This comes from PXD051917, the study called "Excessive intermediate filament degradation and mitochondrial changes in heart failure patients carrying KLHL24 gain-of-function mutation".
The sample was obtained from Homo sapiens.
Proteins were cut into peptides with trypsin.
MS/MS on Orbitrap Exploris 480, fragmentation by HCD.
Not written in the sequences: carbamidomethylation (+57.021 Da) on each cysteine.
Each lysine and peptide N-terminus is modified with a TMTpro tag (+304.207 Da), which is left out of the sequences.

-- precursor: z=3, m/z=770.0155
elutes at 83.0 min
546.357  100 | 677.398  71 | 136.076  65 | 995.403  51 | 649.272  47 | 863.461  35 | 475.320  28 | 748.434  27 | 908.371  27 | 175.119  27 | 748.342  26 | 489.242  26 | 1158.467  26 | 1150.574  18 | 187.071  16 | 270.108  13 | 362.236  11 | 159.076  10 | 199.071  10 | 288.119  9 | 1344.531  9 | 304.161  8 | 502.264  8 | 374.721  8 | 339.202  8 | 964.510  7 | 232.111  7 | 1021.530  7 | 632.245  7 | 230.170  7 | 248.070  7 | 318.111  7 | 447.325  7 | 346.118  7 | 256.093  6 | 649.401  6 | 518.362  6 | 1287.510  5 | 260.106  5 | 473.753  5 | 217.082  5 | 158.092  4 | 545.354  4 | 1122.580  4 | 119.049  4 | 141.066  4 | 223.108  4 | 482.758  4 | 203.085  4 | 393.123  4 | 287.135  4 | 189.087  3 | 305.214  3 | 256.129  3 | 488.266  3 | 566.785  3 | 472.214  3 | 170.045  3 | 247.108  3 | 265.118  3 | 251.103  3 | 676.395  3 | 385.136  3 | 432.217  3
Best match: GLAMADTGEYSCVCGQER
Conf.: 0.99
Other candidates: nothing close
Formula: C87[13C]7H151N25[15N]2O34S3; Calculated monoisotopic mass: 2307.0254 Da; Mass error: -0.3 ppm; Bonds covered: 17 of 17; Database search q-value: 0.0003; Species: Homo sapiens; Neutral mass: 2307.025 Da; Order not fixed by the main ion series: none
Ions assigned: 136.076 immonium Y; 141.066 int. TG-H2O; 158.092 y1-NH3; 159.076 int. TG; 175.119 y1; 187.071 int. AD; 189.087 int. DT-CO; 199.071 int. DT-H2O; 203.085 int. AM; 217.082 int. DT; 223.108 int. YS-CO; 232.111 int. CV-CO; 248.070 int. SC; 251.103 int. YS; 260.106 int. CV; 270.108 int. ADT-H2O; 287.135 y2-NH3; 288.119 int. ADT; 304.161 y2; 305.214 intact tag; 318.111 int. MAD; 346.118 int. CGQ; 362.236 b1; 432.217 y3; 447.325 a2; 472.214 y4-NH3; 475.320 b2; 489.242 y4; 518.362 a3; 546.357 b3; 632.245 y5-NH3; 649.272 y5; 649.401 a4; 677.398 b4; 748.342 y6; 748.434 b5; 863.461 b6; 908.371 y7; 964.510 b7; 995.403 y8; 1021.530 b8; 1122.580 a9; 1150.574 b9; 1158.467 y9; 1287.510 y10; 1344.531 y11